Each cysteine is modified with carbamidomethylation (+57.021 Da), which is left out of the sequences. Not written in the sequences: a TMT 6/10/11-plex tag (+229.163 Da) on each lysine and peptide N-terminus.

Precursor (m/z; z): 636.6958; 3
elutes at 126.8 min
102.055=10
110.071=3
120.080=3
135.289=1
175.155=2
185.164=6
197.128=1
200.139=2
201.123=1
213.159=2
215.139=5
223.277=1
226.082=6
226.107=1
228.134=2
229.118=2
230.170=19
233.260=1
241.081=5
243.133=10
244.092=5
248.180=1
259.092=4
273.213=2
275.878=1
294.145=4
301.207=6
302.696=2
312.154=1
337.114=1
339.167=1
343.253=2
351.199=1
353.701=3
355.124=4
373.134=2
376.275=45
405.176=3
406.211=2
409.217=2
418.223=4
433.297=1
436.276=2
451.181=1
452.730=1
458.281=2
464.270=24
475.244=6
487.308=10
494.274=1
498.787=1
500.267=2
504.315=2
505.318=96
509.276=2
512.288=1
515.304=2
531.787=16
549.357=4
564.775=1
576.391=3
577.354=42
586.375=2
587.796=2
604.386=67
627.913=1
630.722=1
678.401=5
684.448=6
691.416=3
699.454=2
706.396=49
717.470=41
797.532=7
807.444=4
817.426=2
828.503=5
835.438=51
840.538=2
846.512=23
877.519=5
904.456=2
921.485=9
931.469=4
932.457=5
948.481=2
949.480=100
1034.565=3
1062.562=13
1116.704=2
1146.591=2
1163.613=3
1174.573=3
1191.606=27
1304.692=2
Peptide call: AYIEENLELVEK 99%
Mods: only the fixed ones | Theoretical neutral mass: 1907.0657 Da | Precursor error: -0.1 ppm | Explained intensity: 86% | Bonds covered: 11 of 11 | Protein's organism: Felis catus | Order taken from the database: none
Interpreted peaks: [(102.055, "imm(E)"), (185.164, "internal LV-CO"), (200.139, "internal NL-CO"), (201.123, "internal VE-CO"), (213.159, "internal LV"), (215.139, "internal IE-CO"), (226.082, "internal EN-H2O"), (228.134, "internal NL"), (229.118, "internal VE"), (230.170, "cleaved tag"), (241.081, "internal EE-H2O"), (243.133, "internal IE"), (244.092, "internal EN"), (259.092, "internal EE"), (273.213, "a1"), (301.207, "b1"), (302.696, "y3++"), (355.124, "internal EEN-H2O"), (373.134, "internal EEN"), (376.275, "y1"), (436.276, "a2"), (464.270, "b2"), (487.308, "y2-H2O"), (505.318, "y2"), (549.357, "a3"), (577.354, "b3"), (586.375, "y3-H2O"), (604.386, "y3"), (678.401, "a4"), (699.454, "y4-H2O"), (706.396, "b4"), (717.470, "y4"), (807.444, "a5"), (817.426, "b5-H2O"), (828.503, "y5-H2O"), (835.438, "b5"), (846.512, "y5"), (921.485, "a6"), (931.469, "b6-H2O"), (932.457, "b6-NH3"), (949.480, "b6"), (1034.565, "a7"), (1062.562, "b7"), (1163.613, "a8"), (1174.573, "b8-NH3"), (1191.606, "b8"), (1304.692, "b9")]

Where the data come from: Taxon: Felis catus. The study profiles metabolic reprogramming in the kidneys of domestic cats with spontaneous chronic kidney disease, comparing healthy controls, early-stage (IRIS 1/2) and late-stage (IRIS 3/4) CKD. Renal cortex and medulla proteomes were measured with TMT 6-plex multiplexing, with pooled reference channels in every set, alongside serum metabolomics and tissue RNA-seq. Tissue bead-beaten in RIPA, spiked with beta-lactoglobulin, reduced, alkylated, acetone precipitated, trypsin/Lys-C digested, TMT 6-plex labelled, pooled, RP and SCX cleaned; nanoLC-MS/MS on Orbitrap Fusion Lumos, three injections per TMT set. The sample: material: kidney medulla. Digestion: trypsin. The instrument in this experiment was Orbitrap Fusion Lumos.